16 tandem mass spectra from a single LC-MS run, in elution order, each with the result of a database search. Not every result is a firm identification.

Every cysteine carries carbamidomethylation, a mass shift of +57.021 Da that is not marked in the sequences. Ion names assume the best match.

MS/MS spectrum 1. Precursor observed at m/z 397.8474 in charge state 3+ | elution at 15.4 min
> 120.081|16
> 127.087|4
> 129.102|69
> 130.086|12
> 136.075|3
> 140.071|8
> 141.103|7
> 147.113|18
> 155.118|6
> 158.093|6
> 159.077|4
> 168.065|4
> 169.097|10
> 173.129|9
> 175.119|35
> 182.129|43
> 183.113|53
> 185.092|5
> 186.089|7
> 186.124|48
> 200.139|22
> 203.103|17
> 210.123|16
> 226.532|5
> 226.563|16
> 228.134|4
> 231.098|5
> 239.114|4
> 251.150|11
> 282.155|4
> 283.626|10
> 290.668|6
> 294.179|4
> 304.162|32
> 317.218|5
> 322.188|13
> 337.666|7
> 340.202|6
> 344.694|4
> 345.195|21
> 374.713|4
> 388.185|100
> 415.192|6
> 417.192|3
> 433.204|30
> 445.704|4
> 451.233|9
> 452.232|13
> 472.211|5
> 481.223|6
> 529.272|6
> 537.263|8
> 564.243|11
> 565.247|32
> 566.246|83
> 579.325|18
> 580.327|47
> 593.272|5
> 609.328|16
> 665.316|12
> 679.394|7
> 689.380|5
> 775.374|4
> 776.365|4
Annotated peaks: y1 (147.113); y2 (294.179); y4 (537.263); y5^2 (337.666); y6 (775.374); y7^2 (445.704); y8^2 (481.223); b2 (231.098); y1-H2O (129.102); y1-NH3 (130.086); a2 (203.103); F immonium (120.081)
Possible peptides:
1. TEADTHENFK	strong, 95%
PTMs: none
Theoretical neutral mass: 1190.5204 Da
Precursor mass error: -0.0 ppm
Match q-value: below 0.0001
Protein match: Enoyl-(Acyl-carrier-protein) reductase II (Ferpe_0889, H9UBV8)
Position in protein: 202-211

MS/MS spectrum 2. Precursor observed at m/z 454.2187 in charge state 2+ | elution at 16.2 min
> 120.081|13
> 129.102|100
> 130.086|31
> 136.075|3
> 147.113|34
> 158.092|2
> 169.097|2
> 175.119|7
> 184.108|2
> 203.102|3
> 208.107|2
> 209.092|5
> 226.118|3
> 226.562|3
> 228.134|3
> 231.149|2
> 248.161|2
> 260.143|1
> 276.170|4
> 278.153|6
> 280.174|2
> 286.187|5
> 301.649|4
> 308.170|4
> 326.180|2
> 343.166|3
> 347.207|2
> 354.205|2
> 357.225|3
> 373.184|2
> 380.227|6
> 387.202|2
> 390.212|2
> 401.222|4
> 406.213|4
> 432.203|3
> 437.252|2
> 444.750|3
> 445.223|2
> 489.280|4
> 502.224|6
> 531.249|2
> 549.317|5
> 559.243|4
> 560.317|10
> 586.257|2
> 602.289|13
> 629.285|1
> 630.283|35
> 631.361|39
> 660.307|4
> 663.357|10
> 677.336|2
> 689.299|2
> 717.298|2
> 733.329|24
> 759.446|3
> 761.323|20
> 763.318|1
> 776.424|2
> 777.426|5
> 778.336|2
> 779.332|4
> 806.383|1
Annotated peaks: y1 (147.113); y2 (278.153); y4 (406.213); y6 (677.336); y7 (806.383); b3 (387.202); b4 (502.224); b5 (559.243); b6 (630.283); b7 (761.323); y1-H2O (129.102); y1-NH3 (130.086); y2-H2O (260.143); y6-NH3 (660.307); a2 (203.102); a5 (531.249); a6 (602.289); a7 (733.329)
Possible peptides:
1. TERDGAMK	very strong, 99%
PTMs: none
Theoretical neutral mass: 906.4229 Da
Precursor mass error: -0.1 ppm
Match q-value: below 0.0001
Protein match: Glyceraldehyde-3-phosphate dehydrogenase (Ferpe_0274, H9UA72)
Position in protein: 100-107

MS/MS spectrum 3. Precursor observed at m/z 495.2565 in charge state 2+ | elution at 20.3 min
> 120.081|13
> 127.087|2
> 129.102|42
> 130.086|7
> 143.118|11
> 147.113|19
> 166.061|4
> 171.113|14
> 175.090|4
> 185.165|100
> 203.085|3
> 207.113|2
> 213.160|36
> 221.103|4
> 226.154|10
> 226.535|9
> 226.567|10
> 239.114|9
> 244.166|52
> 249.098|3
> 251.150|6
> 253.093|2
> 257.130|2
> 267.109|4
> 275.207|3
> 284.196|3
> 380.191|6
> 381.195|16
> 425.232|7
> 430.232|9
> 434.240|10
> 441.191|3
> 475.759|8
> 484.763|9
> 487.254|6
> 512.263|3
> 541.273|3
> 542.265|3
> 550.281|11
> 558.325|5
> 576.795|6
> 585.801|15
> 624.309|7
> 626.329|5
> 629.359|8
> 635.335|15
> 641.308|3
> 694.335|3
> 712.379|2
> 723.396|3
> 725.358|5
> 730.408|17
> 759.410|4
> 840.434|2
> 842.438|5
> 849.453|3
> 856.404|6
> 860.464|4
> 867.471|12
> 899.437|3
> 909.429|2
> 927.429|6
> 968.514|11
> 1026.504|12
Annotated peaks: y1 (147.113); y2 (275.207); y7 (842.438); y1-H2O (129.102); y1-NH3 (130.086); y5-H2O (624.309); a2 (207.113); F immonium (120.081)
Possible peptides:
1. FSIDHDKK	weak, 55%

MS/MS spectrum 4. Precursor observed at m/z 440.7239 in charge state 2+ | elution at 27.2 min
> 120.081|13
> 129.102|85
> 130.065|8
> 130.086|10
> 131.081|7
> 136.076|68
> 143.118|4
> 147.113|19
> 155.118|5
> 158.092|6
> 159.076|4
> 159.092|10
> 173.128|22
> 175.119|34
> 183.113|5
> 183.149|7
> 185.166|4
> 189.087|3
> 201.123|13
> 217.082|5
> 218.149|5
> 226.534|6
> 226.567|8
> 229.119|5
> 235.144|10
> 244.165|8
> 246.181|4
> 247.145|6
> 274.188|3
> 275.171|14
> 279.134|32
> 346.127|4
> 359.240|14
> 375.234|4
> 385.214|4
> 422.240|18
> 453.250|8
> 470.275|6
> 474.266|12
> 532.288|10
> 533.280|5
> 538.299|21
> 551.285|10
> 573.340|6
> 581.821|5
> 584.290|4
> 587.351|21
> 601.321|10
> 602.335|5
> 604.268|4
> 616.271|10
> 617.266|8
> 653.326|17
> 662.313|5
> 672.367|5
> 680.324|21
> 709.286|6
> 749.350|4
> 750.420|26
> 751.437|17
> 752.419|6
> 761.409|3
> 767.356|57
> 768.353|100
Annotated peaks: y1 (147.113); y2 (218.149); y3 (275.171); y4 (422.240); y5 (551.285); y6 (680.324); y7 (767.356); b2 (201.123); y1-H2O (129.102); y1-NH3 (130.086); y6-H2O (662.313); y7-H2O (749.350); b2-H2O (183.113); a2 (173.128); F immonium (120.081)
Possible peptides:
1. LSEEFGAK	very strong, 99%
PTMs: none
Theoretical neutral mass: 879.4338 Da
Precursor mass error: -0.6 ppm
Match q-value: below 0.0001
Protein match: Glutamate dehydrogenase (Ferpe_1357, H9UD41)
Position in protein: 238-245

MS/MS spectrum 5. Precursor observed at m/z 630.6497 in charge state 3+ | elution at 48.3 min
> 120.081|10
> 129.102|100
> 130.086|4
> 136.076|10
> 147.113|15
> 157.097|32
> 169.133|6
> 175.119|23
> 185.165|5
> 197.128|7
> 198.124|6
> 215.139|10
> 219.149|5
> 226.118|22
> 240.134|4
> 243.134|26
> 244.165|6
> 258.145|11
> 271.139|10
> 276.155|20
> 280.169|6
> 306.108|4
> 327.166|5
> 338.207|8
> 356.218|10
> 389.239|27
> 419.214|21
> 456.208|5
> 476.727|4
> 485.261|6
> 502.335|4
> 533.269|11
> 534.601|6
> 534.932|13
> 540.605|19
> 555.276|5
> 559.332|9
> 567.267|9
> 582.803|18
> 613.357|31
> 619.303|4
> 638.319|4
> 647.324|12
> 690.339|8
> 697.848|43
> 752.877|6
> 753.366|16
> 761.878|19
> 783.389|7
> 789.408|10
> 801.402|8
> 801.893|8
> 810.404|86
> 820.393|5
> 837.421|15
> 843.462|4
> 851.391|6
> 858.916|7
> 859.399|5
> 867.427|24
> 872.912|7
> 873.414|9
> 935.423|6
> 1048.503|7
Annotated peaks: y1 (175.119); y4 (559.332); y4^2 (280.169); y6 (837.421); y6^2 (419.214); y7^2 (476.727); y8^2 (533.269); y9^2 (582.803); y10^2 (647.324); y11^2 (697.848); y12^2 (761.878); y13^2 (810.404); y13^3 (540.605); y14^2 (867.427); b2 (157.097); b3 (271.139); y6-NH3 (820.393); y7-NH3 (935.423); y8-NH3 (1048.503); y10-H2O^2 (638.319); y12-H2O^2 (752.877); y12-NH3^2 (753.366); y13-H2O^2 (801.402); y13-NH3^2 (801.893); y14-NH3^2 (858.916); a2 (129.102); int. PQ-CO (198.124); int. PQ (226.118); int. PQT (327.166); int. PQTE (456.208); int. PQTEV (555.276); Y immonium (136.076)
Possible peptides:
1. GVNPQTEVIDYDEVRR	very strong, 99%
PTMs: none
Theoretical neutral mass: 1888.9279 Da
Precursor mass error: -0.3 ppm
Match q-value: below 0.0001
Protein match: Serine hydroxymethyltransferase (glyA, H9UAC1)
Position in protein: 143-158

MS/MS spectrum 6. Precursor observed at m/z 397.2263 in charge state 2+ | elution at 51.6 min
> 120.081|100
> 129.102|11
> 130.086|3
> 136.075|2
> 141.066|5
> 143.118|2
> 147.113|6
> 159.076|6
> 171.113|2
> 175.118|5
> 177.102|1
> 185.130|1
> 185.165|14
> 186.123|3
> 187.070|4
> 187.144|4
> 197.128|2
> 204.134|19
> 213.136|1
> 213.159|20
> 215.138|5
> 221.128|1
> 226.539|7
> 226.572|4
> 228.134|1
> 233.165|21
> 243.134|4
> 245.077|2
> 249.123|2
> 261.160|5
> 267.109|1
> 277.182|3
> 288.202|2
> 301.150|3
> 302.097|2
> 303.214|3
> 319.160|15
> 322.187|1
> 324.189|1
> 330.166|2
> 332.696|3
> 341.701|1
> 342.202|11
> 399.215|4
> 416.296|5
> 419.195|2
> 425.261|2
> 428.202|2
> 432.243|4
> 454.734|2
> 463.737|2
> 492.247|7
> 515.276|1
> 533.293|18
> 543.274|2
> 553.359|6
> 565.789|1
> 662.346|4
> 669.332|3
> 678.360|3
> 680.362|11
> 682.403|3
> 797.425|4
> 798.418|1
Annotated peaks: y1 (147.113); y2 (204.134); y3 (319.160); y4 (432.243); y5 (533.293); y6 (680.362); b2 (261.160); y1-H2O (129.102); y1-NH3 (130.086); y2-H2O (186.123); y3-H2O (301.150); y6-H2O (662.346); a2 (233.165); int. TL-CO (187.144); int. TL-H2O (197.128); int. TL (215.138); int. FT-CO (221.128); int. FT (249.123); int. TLD (330.166); F immonium (120.081)
Possible peptides:
1. LFTLDGK	very strong, 99%
PTMs: none
Theoretical neutral mass: 792.4382 Da
Precursor mass error: -0.1 ppm
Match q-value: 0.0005
Protein match: Glutamine synthetase (Ferpe_0791, H9UBL4)
Position in protein: 251-257

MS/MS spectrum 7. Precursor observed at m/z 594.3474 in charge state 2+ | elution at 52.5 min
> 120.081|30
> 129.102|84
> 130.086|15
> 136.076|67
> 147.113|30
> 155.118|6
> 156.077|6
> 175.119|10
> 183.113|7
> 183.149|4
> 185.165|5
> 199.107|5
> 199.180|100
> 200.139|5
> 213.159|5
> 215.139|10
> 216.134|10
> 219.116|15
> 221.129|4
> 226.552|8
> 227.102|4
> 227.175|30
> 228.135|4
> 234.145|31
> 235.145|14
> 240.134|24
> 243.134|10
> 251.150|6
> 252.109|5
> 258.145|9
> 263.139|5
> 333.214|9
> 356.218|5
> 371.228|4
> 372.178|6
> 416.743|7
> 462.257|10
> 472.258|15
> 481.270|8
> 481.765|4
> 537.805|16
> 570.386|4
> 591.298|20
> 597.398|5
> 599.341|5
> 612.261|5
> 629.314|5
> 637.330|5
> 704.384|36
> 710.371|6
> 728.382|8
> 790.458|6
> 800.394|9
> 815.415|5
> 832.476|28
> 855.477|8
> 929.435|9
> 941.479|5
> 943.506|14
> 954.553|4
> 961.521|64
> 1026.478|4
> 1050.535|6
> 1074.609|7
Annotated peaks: y1 (147.113); y2 (234.145); y3 (333.214); y4 (462.257); y5 (591.298); y6 (704.384); y7 (832.476); y7^2 (416.743); y8 (961.521); y9 (1074.609); y9^2 (537.805); b2 (227.175); b3 (356.218); b5 (597.398); b7 (855.477); b8 (954.553); y1-H2O (129.102); y1-NH3 (130.086); y2-H2O (216.134); y8-H2O (943.506); y8-H2O^2 (472.258); a2 (199.180); int. IE-CO (215.139); int. EK-H2O (240.134); int. IE (243.134); int. EK (258.145); int. IEK (371.228); int. IEE (372.178)
Possible peptides:
1. LIEKIEEVSK	very strong, 99%
PTMs: none
Theoretical neutral mass: 1186.6809 Da
Precursor mass error: -0.6 ppm
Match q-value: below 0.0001
Protein match: Methyl-accepting chemotaxis protein (Ferpe_0367, H9UAG4)
Position in protein: 576-585

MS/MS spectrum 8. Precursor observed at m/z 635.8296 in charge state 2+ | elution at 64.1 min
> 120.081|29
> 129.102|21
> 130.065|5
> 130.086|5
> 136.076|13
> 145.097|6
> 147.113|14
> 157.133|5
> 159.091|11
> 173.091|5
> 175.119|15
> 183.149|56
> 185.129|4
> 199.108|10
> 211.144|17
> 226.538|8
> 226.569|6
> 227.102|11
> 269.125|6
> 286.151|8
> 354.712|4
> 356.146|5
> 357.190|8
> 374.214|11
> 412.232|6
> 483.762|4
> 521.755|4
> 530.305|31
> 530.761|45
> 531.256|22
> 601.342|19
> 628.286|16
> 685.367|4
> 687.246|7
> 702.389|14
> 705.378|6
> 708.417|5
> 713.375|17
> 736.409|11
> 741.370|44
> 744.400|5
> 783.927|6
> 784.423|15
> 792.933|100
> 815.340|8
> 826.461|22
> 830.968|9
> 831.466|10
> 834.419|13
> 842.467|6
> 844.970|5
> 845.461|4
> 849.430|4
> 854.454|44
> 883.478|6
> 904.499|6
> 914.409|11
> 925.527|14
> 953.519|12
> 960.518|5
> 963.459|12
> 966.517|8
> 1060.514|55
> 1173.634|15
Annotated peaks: y1 (147.113); y6 (705.378); y7 (834.419); y8 (963.459); y9 (1060.514); y9^2 (530.761); b2 (211.144); y1-H2O (129.102); y1-NH3 (130.086); y9-H2O^2 (521.755); a2 (183.149); int. PEE (356.146); int. PEESED (687.246)
Possible peptides:
1. PLPEESEDKVK	very strong, 99%
PTMs: none
Theoretical neutral mass: 1269.6452 Da
Precursor mass error: -0.5 ppm
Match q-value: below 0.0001
Protein match: Hydrogenase, Fe-only (Ferpe_0862, H9UBT3)
Position in protein: 570-580

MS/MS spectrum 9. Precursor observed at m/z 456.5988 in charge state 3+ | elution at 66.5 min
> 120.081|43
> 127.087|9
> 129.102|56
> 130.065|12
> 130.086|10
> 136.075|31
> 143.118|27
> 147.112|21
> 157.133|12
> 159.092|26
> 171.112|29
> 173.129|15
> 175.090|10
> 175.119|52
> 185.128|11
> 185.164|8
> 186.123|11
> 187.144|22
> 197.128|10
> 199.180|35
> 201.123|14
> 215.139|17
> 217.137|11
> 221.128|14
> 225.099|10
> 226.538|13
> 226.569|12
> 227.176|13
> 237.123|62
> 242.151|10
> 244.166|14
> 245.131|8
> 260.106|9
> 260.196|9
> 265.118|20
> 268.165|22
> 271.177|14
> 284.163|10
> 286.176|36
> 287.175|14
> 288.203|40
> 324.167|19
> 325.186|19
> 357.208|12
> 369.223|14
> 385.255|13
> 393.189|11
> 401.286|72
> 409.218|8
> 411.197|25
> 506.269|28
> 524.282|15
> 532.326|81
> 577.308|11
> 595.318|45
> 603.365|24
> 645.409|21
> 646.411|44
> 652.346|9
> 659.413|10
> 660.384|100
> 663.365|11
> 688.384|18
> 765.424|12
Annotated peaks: y1 (175.119); y2 (288.203); y3 (401.286); y4 (532.326); y5 (603.365); y6 (660.384); b3 (324.167); b4 (411.197); b5 (524.282); b6 (595.318); b8 (765.424); y2-NH3 (271.177); b4-H2O (393.189); b5-H2O (506.269); b6-H2O (577.308); int. ALG (242.151); int. GAM (260.106); int. HSIA (409.218)
Possible peptides:
1. SVHSIALGAMLIR	very strong, 99%
PTMs: none
Theoretical neutral mass: 1366.7755 Da
Precursor mass error: -0.7 ppm
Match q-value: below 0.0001
Protein match: 3-oxoacyl-[acyl-carrier-protein] synthase 2 (Ferpe_0891, H9UBW0)
Position in protein: 165-177

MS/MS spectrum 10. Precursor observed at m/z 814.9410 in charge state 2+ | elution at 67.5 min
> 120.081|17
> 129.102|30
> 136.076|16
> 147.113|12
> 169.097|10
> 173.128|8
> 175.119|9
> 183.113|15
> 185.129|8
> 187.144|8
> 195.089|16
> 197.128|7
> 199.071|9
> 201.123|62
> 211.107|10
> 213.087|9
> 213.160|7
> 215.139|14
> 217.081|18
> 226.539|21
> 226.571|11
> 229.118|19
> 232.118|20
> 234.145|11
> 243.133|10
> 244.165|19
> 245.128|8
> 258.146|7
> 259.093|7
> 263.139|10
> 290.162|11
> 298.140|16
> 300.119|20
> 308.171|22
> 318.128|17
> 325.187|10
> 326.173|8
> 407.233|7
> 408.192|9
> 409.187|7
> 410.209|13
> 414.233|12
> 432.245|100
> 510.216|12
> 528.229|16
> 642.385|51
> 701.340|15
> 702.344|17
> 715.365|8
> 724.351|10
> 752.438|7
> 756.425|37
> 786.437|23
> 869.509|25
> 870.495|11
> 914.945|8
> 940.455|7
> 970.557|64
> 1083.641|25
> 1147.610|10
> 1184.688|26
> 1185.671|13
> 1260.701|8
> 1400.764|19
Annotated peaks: y1 (147.113); y2 (234.145); y4 (432.245); y6 (642.385); y7 (756.425); y8 (869.509); y9 (970.557); y10 (1083.641); y11 (1184.688); y13 (1400.764); b2 (229.118); y1-H2O (129.102); y4-H2O (414.233); b2-H2O (211.107); b3-H2O (298.140); b5-H2O (528.229); a2 (201.123); int. TI-CO (187.144); int. TI-H2O (197.128); int. SE-H2O (199.071); int. TI (215.139); int. SE (217.081); int. SET-H2O (300.119); int. SET (318.128); int. LNP (325.187)
Possible peptides:
1. EVSETITLNPLPTSK	very strong, 99%
PTMs: none
Theoretical neutral mass: 1627.8669 Da
Precursor mass error: +0.4 ppm
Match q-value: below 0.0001
Protein match: DNA-directed RNA polymerase subunit beta' (rpoC, H9UF08)
Position in protein: 265-279

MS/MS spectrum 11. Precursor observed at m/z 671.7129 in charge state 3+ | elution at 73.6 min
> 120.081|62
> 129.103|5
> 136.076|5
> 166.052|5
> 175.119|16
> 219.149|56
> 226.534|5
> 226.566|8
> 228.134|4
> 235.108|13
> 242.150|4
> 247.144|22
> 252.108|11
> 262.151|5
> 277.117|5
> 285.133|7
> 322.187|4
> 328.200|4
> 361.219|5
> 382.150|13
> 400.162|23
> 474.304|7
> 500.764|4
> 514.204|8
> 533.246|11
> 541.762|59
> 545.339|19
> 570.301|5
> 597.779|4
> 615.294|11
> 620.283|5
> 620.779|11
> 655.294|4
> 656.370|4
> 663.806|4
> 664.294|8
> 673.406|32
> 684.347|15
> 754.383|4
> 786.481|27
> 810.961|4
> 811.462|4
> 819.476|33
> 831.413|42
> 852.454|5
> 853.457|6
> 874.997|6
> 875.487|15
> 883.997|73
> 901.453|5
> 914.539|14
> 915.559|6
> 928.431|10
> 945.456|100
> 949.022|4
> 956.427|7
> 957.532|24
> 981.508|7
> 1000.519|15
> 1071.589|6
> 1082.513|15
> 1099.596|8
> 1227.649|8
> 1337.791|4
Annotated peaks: y1 (175.119); y2 (262.151); y3 (361.219); y4 (474.304); y5 (545.339); y7 (786.481); y8 (914.539); y12 (1337.791); y15^2 (819.476); y16^2 (883.997); y17^2 (957.532); b2 (247.144); b9 (1000.519); b9^2 (500.764); b10 (1099.596); b11 (1227.649); y6-NH3 (656.370); y6-H2O^2 (328.200); y15-NH3^2 (810.961); y16-H2O^2 (874.997); y16-NH3^2 (875.487); y17-NH3^2 (949.022); a2 (219.149); a10 (1071.589); int. LN (228.134); int. QI (242.150); int. FE (277.117); F immonium (120.081); y15-NH3^2 13C (811.462)
Possible peptides:
1. VFEGSRPLNVQIQALVSR	very strong, 99%
PTMs: none
Theoretical neutral mass: 2012.1167 Da
Precursor mass error: +0.1 ppm
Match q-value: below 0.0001
Protein match: DNA repair protein RadA (radA, H9UAM2)
Position in protein: 304-321

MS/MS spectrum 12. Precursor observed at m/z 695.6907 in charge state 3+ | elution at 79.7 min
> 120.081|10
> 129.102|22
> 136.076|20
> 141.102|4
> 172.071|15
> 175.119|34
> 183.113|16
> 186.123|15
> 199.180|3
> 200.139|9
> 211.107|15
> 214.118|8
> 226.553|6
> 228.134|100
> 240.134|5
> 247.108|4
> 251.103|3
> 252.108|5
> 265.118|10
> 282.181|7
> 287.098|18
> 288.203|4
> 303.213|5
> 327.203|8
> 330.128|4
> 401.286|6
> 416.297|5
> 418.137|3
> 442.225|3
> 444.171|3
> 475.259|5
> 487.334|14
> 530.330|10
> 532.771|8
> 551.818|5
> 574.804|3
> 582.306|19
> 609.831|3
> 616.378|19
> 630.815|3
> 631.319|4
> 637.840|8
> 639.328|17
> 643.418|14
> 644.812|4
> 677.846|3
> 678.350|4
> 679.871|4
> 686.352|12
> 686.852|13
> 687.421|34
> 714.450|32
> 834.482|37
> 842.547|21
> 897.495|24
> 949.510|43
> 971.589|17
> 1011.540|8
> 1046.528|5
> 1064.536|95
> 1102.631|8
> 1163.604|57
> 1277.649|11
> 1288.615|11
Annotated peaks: y1 (175.119); y2 (288.203); y8 (897.495); y9 (1011.540); y10^2 (574.804); y12^2 (679.871); a2 (265.118); Y immonium (136.076)
Possible peptides:
1. EYSYLAPLHNPPNIMGIR	weak, 55%

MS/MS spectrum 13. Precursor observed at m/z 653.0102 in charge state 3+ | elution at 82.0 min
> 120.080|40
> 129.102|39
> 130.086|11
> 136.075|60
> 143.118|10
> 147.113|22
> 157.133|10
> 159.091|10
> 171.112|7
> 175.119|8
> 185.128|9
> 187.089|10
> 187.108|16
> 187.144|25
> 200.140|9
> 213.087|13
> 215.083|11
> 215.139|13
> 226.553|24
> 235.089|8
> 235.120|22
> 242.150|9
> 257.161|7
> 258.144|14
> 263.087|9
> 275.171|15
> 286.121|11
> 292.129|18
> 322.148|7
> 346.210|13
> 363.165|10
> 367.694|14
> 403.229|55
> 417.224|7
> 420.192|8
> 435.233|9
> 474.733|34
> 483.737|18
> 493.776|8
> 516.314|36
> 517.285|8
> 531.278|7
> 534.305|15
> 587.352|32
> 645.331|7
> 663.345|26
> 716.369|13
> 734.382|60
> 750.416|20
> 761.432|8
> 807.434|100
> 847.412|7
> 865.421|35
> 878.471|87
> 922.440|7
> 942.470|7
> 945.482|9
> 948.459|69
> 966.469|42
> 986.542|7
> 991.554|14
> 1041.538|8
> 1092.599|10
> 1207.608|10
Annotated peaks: y1 (147.113); y2 (275.171); y3 (346.210); y4 (403.229); y5 (516.314); y6 (587.352); y7 (750.416); y8 (807.434); y9 (878.471); y10 (991.554); y11 (1092.599); b2 (235.120); b3 (322.148); b4 (435.233); b5 (534.305); b6 (663.345); b7 (734.382); b7^2 (367.694); b8 (865.421); b9 (966.469); b9^2 (483.737); b12 (1207.608); y1-H2O (129.102); y1-NH3 (130.086); y2-H2O (257.161); y2-NH3 (258.144); b4-H2O (417.224); b6-H2O (645.331); b7-H2O (716.369); b8-H2O (847.412); b9-H2O (948.459); b9-H2O^2 (474.733); b10-H2O^2 (531.278); int. IG-CO (143.118); int. IA-CO (157.133); int. IG (171.112); int. IA (185.128); int. TI-CO (187.144); int. TI (215.139); int. IAG (242.150); int. AGY (292.129); int. AGYA (363.165); Y immonium (136.075)
Possible peptides:
1. PHSIVEAMTIAGYAIGAQK	very strong, 98%
PTMs: none
Theoretical neutral mass: 1956.0139 Da
Precursor mass error: -2.6 ppm
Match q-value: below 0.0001
Protein match: NADH:ubiquinone oxidoreductase, NADH-binding (51 kD) subunit (Ferpe_1118, H9UCH6)
Position in protein: 215-233

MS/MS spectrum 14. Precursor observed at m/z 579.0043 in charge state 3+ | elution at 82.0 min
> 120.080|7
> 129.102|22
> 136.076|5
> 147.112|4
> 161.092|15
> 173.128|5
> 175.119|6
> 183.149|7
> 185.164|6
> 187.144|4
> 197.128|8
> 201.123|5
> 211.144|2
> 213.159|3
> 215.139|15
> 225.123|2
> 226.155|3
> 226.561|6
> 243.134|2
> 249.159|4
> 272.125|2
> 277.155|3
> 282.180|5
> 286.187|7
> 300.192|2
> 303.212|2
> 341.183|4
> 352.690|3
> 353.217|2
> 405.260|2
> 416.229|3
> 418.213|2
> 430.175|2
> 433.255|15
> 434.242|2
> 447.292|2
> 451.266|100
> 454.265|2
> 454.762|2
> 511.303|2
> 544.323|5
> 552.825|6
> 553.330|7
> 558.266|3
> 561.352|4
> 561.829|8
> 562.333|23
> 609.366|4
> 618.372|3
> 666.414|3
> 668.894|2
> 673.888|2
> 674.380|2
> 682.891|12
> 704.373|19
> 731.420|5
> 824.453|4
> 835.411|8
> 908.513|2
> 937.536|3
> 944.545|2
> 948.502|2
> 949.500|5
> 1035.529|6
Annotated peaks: y2 (161.092); b8 (908.513); b8^2 (454.762); b9^2 (511.303); b10^2 (561.829); b11^2 (618.372); b12^2 (682.891); b13^2 (731.420); y4-H2O (353.217); b2-NH3 (211.144); b10-H2O^2 (552.825); b11-H2O^2 (609.366); b12-H2O^2 (673.888); b12-NH3^2 (674.380); b10-H2O^2 13C (553.330)
Possible peptides:
1. KVDLTITHLTLEPIAA	strong, 90%
PTMs: none
Theoretical neutral mass: 1733.9927 Da
Precursor mass error: -1.0 ppm
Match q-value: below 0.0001
Protein match: Actin-like ATPase involved in cell division (Ferpe_0455, H9UAQ1)
Position in protein: 174-189

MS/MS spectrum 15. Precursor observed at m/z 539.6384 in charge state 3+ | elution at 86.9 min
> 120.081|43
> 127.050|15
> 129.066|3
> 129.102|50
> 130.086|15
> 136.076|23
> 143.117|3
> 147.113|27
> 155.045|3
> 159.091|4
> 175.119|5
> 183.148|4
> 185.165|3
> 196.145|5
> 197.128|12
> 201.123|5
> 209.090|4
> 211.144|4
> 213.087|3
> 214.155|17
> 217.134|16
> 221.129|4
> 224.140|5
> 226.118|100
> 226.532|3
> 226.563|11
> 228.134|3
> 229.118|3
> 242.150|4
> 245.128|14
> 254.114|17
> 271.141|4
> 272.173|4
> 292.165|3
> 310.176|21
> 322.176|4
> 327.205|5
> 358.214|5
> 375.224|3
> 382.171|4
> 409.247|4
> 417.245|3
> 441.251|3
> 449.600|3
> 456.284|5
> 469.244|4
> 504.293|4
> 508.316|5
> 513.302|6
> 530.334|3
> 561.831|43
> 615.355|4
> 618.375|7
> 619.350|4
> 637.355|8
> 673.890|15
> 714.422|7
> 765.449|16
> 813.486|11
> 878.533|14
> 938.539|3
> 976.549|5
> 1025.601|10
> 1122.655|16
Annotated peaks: y1 (147.113); y2 (310.176); y3 (409.247); y4 (508.316); y5 (637.355); y6 (765.449); y7 (878.533); y8 (1025.601); y8^2 (513.302); y9 (1122.655); y9^2 (561.831); y10^2 (618.375); b2 (155.045); b3 (254.114); b4 (382.171); y1-H2O (129.102); y1-NH3 (130.086); y2-H2O (292.165); y5-H2O (619.350); y11-NH3^2 (673.890); a2 (127.050); a3 (226.118); int. LP-CO (183.148); int. EV-CO (201.123); int. LP (211.144); int. QL-CO (214.155); int. PF-CO (217.134); int. VQ (228.134); int. EV (229.118); int. QL (242.150); int. PF (245.128); int. LPF (358.214); int. KEVV (456.284); int. PFLKEV (714.422); F immonium (120.081); Y immonium (136.076)
Possible peptides:
1. D[-18.0106]GVQLPFLKEVVYK	strong, 85%
PTMs: dehydration on D1
Theoretical neutral mass: 1615.8974 Da
Precursor mass error: -2.5 ppm
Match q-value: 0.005
Protein match: ABC-type dipeptide transport system, periplasmic component (Ferpe_1837, H9UEE5)
Position in protein: 240-253

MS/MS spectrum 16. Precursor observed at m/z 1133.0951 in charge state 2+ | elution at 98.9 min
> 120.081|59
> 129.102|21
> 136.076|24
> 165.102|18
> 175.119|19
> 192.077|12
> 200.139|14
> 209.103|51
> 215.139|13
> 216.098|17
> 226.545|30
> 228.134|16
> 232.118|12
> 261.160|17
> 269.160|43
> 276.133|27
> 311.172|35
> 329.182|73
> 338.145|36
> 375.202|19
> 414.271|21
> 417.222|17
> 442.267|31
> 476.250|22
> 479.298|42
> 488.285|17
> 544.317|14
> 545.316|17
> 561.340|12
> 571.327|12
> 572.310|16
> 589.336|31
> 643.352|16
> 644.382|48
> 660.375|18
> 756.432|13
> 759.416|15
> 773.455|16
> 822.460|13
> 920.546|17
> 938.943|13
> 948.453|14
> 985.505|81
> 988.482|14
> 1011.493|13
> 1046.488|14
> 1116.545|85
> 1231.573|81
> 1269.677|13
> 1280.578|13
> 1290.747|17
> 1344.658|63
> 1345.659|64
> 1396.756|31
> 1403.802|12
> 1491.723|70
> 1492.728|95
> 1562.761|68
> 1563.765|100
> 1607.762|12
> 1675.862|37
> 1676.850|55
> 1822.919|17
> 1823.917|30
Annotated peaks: y1 (175.119); y4 (417.222); y5 (545.316); y6 (644.382); y7 (759.416); y9 (985.505); y10 (1116.545); y11 (1231.573); y12 (1344.658); y13 (1491.723); y14 (1562.761); y15 (1675.862); y16 (1822.919); b2 (215.139); b3 (329.182); b4 (442.267); b5 (589.336); b7 (773.455); b3-H2O (311.172); b5-H2O (571.327); b5-NH3 (572.310); b7-NH3 (756.432); a4 (414.271); a5 (561.340); int. NL-CO (200.139); int. TN (216.098); int. NL (228.134); int. LF (261.160); int. NLF (375.202); int. TNLF (476.250); int. NLFL (488.285); F immonium (120.081); y12 13C (1345.659); y13 13C (1492.728); y14 13C (1563.765); y16 13C (1823.917)
Possible peptides:
1. ITNLFLAFIDMPEDVKGNAR at M+1	very strong, 99%
PTMs: none
Theoretical neutral mass: 2263.1671 Da
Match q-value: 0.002
Protein match: Glycine--tRNA ligase beta subunit (glyS, H9UCQ5)
Position in protein: 288-307

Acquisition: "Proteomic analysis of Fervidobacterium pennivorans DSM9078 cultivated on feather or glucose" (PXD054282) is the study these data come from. The sample material stems from Fervidobacterium pennivorans DSM 9078. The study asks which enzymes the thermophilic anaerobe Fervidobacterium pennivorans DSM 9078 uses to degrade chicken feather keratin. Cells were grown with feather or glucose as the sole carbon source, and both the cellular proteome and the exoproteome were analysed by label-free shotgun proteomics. Conditions of this sample: strain: DSM 9078; genome: CP003260. Digestion of the proteins employed trypsin. Acquired on Orbitrap Exploris 480.